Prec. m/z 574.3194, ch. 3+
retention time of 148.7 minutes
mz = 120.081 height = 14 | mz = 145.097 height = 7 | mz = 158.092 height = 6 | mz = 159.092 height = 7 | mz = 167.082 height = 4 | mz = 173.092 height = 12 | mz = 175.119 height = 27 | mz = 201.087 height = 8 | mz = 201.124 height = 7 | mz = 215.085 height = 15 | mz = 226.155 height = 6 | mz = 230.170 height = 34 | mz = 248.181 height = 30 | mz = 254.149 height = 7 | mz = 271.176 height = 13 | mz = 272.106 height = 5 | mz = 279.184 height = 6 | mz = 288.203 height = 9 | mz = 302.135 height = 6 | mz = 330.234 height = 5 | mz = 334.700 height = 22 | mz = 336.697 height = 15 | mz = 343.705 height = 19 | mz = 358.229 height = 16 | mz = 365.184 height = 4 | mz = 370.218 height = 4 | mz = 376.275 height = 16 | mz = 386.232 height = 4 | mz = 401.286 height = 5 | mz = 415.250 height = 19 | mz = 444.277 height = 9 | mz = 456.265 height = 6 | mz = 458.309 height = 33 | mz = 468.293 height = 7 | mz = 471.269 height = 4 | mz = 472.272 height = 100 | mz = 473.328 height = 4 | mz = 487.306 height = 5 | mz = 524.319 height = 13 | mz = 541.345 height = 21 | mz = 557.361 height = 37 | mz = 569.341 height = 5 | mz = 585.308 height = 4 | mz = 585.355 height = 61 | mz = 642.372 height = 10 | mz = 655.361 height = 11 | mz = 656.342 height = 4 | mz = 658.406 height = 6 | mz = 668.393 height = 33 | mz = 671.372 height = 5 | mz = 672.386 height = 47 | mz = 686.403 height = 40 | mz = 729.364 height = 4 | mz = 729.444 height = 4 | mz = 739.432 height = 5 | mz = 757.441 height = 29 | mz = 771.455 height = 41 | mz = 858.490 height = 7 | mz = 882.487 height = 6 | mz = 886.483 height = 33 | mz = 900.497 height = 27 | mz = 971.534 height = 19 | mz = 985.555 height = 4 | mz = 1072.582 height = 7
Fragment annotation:
y1: 175.119
y2: 288.203
y3: 401.286
y4: 458.309
b1: 358.229
b2: 415.250
b3: 472.272
b4: 585.355
b5: 686.403
b6: 757.441
b7: 886.483
b8: 985.555
y1-17: 158.092
y2-17: 271.176
y6-64: 672.386
y7-64: 771.455
y8-64: 900.497
y9-64: 971.534
y10-64: 1072.582
b5-18: 668.393
b6-18: 739.432
a1: 330.234
a3: 444.277
a4: 557.361
a5: 658.406
a6: 729.444
a7: 858.490
int TA-28: 145.097
int TA: 173.092
int AE: 201.087
int TAE: 302.135
intact tag: 230.170
Hits:
* (tmt)-QGGITAEVM(ox)MGILR, probability 0.60
* (tmt)-QGGITAEVMM(ox)GILR, probability 0.30
From protein: Secernin-2 (SCRN2, Q96FV2)
Position in protein: 257-270
Protein's organism: Homo sapiens
Precursor neutral mass: 1719.936 Da

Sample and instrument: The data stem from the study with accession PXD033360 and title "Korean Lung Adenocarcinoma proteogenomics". Source organism: Homo sapiens. Sample conditions: material: lung tissue; clinical group: never-smoker lung adenocarcinoma without EGFR or ALK alteration; extract: tryptic peptides, high-pH reversed-phase fraction, global proteome; fraction: 11. Digested with trypsin. Which instrument and fragmentation? Q Exactive and HCD.